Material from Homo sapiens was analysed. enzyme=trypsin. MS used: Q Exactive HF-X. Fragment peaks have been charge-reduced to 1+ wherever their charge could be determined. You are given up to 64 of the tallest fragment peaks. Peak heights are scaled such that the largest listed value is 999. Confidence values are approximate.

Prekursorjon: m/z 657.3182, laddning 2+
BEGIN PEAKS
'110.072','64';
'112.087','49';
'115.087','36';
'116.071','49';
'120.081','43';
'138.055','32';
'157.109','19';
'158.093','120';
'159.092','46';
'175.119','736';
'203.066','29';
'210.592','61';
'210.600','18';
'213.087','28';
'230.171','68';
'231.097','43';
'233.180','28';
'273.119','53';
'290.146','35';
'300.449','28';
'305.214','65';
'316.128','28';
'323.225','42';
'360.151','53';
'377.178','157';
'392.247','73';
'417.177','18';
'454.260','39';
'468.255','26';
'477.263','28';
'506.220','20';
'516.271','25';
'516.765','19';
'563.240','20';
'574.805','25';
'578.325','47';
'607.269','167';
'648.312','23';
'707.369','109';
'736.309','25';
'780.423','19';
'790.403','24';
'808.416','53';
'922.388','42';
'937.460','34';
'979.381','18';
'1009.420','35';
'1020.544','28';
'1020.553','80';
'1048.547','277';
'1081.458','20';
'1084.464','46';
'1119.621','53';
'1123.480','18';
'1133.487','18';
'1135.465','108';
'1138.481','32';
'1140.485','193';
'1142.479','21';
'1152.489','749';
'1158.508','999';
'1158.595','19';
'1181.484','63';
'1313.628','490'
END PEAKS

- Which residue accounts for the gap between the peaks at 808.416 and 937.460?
  The observed gap, 129.044, agrees with the residue mass of glutamate (E), 129.043.

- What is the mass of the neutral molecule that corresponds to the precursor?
  1312.622 Da. Working: subtract the proton mass 1.00728 from the m/z, then multiply by 2.

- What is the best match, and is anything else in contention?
  - [+304.2071]-SWETESDR (0.99)

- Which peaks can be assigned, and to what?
  y1+ = 175.119, p+ = 1313.628, y5+ = 607.269, y3+ = 377.178, y1-NH3+ = 158.093, b3+ = 707.369, b1+ = 392.247, intact tag = 305.214, y2-NH3+ = 273.119, y3-NH3+ = 360.151, b4+ = 808.416, R-NH3 immonium = 112.087, b2+ = 578.325, W immonium = 159.092, y7+ = 922.388, y2+ = 290.146, b5+ = 937.460, y6+ = 736.309, b4-H2O+ = 790.403, p-H2O++ = 648.312, y4+ = 506.220, y1-H2O+ = 157.109, a4+ = 780.423, internal WET = 417.177

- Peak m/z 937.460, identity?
  Ion: b5+. m/z: 937.460. Corresponds to the first 5 residues (SWETE), charge 1+.